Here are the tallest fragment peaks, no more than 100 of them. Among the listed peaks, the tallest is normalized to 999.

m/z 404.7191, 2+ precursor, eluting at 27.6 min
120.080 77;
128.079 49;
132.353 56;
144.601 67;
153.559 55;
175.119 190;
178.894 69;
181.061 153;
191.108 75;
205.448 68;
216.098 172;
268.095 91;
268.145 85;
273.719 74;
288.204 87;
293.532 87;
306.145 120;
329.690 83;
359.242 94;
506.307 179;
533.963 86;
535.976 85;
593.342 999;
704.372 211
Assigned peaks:
120.080 Imm-F
175.119 y1
216.098 b2
288.204 y2
306.145 int. SFA
359.242 y3
506.307 y4
593.342 y5
704.372 y6-17
Top candidate: SQSFALR
ID confidence: confident, 99%
Could also be: none in contention
Chemical formula: C35H57N11O11; Calculated mass: 807.4239 Da; Error: -0.3 ppm; Matched intensity: 64%; Backbone bonds with an ion: 5 of 6; Species: Homo sapiens; Stretches of unproven order: S1-Q2

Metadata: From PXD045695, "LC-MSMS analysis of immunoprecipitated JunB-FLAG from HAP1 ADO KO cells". This sample is of Homo sapiens origin. The sample: strain: HAP1; material: cells; genotype: ADO knockout, transfected with JUNB-FLAG plasmid; health: chronic myelogenous leukemia derived cell line; treatment: non-targeting control siRNA; dose: 25 nM siRNA; medium: IMDM; extract: JUNB-FLAG immunoprecipitation (Flag-Trap), Arg-C digest. Mass spectrometer Orbitrap Eclipse, fragmentation HCD.